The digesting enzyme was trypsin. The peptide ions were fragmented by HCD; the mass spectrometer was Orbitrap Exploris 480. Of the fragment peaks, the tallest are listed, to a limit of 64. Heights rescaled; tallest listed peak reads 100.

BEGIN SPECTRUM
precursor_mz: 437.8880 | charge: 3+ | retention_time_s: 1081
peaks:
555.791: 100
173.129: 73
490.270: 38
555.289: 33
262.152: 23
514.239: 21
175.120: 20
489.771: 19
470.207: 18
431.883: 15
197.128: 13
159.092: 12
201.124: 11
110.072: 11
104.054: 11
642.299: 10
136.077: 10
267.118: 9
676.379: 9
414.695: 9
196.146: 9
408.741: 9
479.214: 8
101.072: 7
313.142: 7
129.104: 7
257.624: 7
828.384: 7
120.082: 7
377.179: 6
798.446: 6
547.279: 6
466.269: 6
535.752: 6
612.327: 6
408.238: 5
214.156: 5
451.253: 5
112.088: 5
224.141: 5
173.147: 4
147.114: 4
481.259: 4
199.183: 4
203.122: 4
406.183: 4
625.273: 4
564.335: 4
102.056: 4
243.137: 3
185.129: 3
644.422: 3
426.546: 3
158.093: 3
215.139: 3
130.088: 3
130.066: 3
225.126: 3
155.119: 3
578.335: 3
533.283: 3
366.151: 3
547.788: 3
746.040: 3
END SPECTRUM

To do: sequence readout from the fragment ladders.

The uncharged mass of the precursor at m/z 437.8880 (3+) is 1310.642 Da.

y ions in order from the C-terminus, measured from water plus a proton (19.018):
y1 175.120: +156.102 = R
y2 262.152: +87.032 = S
y3 377.179: +115.027 = D
y4 514.239: +137.060 = H
y5 642.299: +128.060 = Q
y6 828.384: +186.085 = W
Subtract the last y ion from the whole peptide (MH+): 483.27 = a gap of unknown composition

These steps get as far as [483.27 Da]WQHDSR, leaving the gaps open.

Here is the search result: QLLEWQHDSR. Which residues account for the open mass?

The gap of 483.27 is QLLE, calculated 483.269.
Calculated mass 1310.637 Da; observed 1310.642 Da.

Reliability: almost certain
Marked peaks: 101.072 is a1, 102.056 is imm. E, 110.072 is imm. H, 112.088 is imm. R-NH3, 158.093 is y1-NH3, 159.092 is imm. W, 175.120 is y1, 214.156 is a2, 224.141 is b2-H2O, 225.126 is b2-NH3, 257.624 is y4^2+, 262.152 is y2, 313.142 is y5-NH3^2+, 377.179 is y3, 406.183 is y6-NH3^2+, 414.695 is y6^2+, 431.883 is precursor-H2O^3+, 466.269 is b4-H2O, 470.207 is y7-H2O^2+, 479.214 is y7^2+, 514.239 is y4, 535.752 is y8^2+, 625.273 is y5-NH3, 642.299 is y5, 828.384 is y6